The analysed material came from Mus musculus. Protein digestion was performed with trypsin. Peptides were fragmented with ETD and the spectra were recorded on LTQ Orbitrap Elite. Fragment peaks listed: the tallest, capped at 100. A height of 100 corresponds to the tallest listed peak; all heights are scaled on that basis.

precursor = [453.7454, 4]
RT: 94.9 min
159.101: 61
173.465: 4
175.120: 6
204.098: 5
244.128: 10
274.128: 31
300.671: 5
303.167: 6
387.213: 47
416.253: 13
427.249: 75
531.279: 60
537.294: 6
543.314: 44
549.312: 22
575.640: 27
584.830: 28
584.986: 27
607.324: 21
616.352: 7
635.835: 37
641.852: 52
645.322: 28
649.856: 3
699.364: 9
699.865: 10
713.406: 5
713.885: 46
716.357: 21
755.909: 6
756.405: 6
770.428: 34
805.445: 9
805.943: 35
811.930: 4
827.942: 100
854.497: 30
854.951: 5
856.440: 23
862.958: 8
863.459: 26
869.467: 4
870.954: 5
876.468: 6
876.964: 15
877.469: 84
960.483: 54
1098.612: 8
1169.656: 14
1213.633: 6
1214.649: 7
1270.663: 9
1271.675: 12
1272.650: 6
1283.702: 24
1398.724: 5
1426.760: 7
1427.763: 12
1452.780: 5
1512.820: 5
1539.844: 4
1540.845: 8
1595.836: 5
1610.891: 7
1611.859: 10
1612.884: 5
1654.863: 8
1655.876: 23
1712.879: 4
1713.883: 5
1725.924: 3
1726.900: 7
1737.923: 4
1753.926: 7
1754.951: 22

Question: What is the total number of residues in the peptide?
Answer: 16 residues long.

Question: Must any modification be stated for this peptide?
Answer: No.

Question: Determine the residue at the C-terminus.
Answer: Arginine [R].

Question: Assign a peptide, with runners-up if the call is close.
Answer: ADVLDNALMRPGRLDR
Reliability: near certain, 99%
Close rivals: -

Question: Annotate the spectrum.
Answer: 175.120 is y(1), 616.352 is y(5), 713.406 is y(6), 159.101 is z(1), 274.128 is z(2), 387.213 is z(3), 543.314 is z(4), 300.671 is z(5)^2+, 427.249 is z(7)^2+, 549.312 is z(9)^2+, 584.830 is z(10)^2+, 641.852 is z(11)^2+, 699.364 is z(12)^2+, 755.909 is z(13)^2+, 805.445 is z(14)^2+, 537.294 is z(14)^3+, 862.958 is z(15)^2+, 575.640 is z(15)^3+, 204.098 is c(2), 303.167 is c(3), 416.253 is c(4), 531.279 is c(5), 645.322 is c(6), 716.357 is c(7), 960.483 is c(9), 1213.633 is c(11), 607.324 is c(11)^2+, 1270.663 is c(12), 635.835 is c(12)^2+, 1426.760 is c(13), 713.885 is c(13)^2+, 1539.844 is c(14), 770.428 is c(14)^2+, 1654.863 is c(15), 827.942 is c(15)^2+, 854.497 is z(7)+H, 1169.656 is z(10)+H, 1283.702 is z(11)+H, 1398.724 is z(12)+H, 1610.891 is z(14)+H, 699.865 is z(12)^2+ isotope, 756.405 is z(13)^2+ isotope, 1271.675 is c(12) isotope, 1427.763 is c(13) isotope, 1540.845 is c(14) isotope

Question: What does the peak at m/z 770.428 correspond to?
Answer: m/z: 770.428 | Ion: c(14)^2+ | Description: the first 14 residues (ADVLDNALMRPGRL), charge 2+

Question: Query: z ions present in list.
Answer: z1, z2, z3, z4, z5, z7, z9, z10, z11, z12, z13, z14 and z15.

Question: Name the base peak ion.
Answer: The peak at m/z 827.942 belongs to c(15)^2+, i.e. the first 15 residues (ADVLDNALMRPGRLD), charge 2+.